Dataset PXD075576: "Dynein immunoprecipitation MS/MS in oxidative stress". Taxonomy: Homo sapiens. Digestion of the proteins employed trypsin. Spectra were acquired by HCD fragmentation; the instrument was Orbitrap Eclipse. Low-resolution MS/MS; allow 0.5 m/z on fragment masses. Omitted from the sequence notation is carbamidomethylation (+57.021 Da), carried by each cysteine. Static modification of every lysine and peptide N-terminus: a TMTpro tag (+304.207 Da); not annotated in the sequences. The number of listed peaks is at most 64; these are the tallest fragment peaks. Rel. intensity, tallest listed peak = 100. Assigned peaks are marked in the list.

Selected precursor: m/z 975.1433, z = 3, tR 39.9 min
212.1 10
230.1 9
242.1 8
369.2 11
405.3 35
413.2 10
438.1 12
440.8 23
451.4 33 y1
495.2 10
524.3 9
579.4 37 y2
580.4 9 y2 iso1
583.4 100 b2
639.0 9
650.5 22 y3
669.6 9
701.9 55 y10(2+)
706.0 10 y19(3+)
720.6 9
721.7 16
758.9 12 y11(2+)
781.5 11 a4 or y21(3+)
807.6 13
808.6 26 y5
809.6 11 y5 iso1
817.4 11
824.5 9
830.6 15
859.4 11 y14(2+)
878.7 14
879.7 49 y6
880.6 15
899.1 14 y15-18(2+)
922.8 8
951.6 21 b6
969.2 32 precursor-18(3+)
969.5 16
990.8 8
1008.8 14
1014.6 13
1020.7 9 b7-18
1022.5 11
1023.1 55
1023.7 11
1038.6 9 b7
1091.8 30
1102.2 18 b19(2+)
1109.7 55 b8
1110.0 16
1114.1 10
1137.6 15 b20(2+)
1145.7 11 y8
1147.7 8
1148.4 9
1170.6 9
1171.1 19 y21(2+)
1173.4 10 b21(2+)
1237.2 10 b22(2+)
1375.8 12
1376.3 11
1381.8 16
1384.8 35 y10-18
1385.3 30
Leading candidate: YDPEAASAPGSGNPCHEASAAQK (secure, 99%)
PTMs: only the fixed ones
Error: +0.6 ppm
Matched intensity: 54%
Backbone bonds with an ion: 15 of 22
Source protein: Dermcidin (DCD, P81605)
Position in protein: 20-42
Organism: Homo sapiens
Cleavage: one end was not made by the enzyme
Residues whose order the peaks leave open: Y1-D2, P3-E4, G10-G12, P14-C15, H16-E17